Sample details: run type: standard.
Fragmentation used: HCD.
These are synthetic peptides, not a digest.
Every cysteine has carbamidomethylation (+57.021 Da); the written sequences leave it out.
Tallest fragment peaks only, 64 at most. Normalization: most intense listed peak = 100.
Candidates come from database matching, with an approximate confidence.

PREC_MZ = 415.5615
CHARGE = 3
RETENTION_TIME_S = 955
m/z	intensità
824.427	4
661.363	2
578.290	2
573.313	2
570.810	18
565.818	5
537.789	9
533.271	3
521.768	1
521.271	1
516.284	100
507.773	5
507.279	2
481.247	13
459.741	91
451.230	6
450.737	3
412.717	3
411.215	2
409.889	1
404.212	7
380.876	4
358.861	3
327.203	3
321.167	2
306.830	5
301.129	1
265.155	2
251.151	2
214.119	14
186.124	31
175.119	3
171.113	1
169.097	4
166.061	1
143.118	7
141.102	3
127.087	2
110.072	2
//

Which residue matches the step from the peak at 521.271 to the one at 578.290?
The interval measures 57.019 and matches glycine (G), residue mass 57.021.

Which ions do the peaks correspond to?
y_1	175.119
a_2	186.124
b_2	214.119
y_9+++	306.830
b_3	327.203
prec-NH3+++	409.889
y_8++	411.215
y_9-H2O++	450.737
y_9-NH3++	451.230
y_9++	459.741
y_10-H2O++	507.279
y_10-NH3++	507.773
y_10++	516.284
y_5	521.271
y_11++	565.818
y_6	578.290

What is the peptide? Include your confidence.
NVLPSRGASSTR (very high, 99%)